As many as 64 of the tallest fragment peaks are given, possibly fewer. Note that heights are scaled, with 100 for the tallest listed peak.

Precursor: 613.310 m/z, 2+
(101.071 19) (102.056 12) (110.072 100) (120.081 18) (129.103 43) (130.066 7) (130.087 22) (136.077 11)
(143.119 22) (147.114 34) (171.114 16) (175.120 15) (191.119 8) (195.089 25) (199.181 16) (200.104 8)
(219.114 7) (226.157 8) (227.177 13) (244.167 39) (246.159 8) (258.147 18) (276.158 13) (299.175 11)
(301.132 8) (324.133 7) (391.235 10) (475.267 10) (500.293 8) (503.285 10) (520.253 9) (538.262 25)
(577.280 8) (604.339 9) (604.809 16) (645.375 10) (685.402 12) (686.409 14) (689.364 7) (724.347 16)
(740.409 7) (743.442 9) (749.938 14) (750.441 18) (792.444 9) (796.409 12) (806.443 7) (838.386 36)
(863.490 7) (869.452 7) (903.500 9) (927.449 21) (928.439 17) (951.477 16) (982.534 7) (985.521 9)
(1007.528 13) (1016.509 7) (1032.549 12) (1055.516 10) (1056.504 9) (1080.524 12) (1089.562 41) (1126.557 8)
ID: VAQMNQYFPK
Estimated probability: 99%
Competing matches: none in contention
Mods: none; Calculated monoisotopic mass: 1224.5961 Da; Explained intensity: 32%; Cleavages seen: 7 of 9; Source protein: CoB--CoM heterodisulfide reductase iron-sulfur subunit A 2 (DEACI_0456, A0A8S0XUX4); Taxon: Acididesulfobacillus acetoxydans; Measured neutral mass: 1224.605 Da; Stretches of unproven order: N5-Y7
Assignments:
m/z 147.11: y1
m/z 244.17: y2
m/z 391.24: y3
m/z 796.41: y6
m/z 927.45: y7
m/z 1055.52: y8
m/z 1126.56: y9
m/z 171.11: b2
m/z 299.18: b3
m/z 129.10: y1-H2O
m/z 130.09: y1-NH3
m/z 226.16: y2-H2O
m/z 143.12: a2
m/z 604.81: p-NH3++
m/z 101.07: imm. Q
m/z 120.08: imm. F
m/z 136.08: imm. Y

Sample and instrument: The sample originates from Acididesulfobacillus acetoxydans. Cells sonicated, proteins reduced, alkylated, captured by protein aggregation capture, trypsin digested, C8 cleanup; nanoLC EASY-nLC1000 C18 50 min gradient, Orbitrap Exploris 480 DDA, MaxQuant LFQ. Sample details: strain: DSM 29876; material: cells; medium: anoxic basal medium with glycerol and yeast extract; time: mid-exponential phase; treatment: sulfate as electron acceptor (20 mM sulfate). Digested with trypsin. The measurements used Orbitrap Exploris 480 as the mass spectrometer and HCD for fragmentation.